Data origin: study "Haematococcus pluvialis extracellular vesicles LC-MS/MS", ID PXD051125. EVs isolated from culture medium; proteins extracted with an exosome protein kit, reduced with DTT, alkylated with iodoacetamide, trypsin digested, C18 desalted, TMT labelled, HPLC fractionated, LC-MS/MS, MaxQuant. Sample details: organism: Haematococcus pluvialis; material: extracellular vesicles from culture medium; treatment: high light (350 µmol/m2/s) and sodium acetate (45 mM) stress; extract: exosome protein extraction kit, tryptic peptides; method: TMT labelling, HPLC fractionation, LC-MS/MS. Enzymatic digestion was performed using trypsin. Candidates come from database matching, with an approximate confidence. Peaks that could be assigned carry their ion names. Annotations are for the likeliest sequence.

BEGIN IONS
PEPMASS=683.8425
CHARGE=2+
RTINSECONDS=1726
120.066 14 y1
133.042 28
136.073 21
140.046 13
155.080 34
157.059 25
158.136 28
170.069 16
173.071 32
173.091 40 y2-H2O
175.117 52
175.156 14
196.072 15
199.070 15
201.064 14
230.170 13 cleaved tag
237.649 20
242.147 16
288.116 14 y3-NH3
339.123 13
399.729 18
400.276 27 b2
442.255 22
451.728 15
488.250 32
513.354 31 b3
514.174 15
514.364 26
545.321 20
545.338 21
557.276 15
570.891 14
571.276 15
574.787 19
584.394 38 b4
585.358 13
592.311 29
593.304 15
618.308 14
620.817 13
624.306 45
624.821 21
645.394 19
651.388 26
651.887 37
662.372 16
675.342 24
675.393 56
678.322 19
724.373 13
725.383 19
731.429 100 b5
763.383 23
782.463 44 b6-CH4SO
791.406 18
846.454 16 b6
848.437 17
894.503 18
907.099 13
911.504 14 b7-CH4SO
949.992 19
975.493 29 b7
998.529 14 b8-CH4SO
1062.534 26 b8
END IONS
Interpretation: (tmt)-GILAM(ox)DESNAT
Posterior probability: 99%
Mods: a TMT 6/10/11-plex tag on the N-terminus and oxidation on M5
Chemical formula: C53[13C]4H96N13[15N]O22S
Monoisotopic mass: 1365.6649 Da
Error: +4.1 ppm
Explained intensity: 28%
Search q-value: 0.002
Source protein: fructose-bisphosphate aldolase (HaLaN_32453, A0A6A0AJL3)
Position in protein: 46-56
Measured neutral mass: 1365.670 Da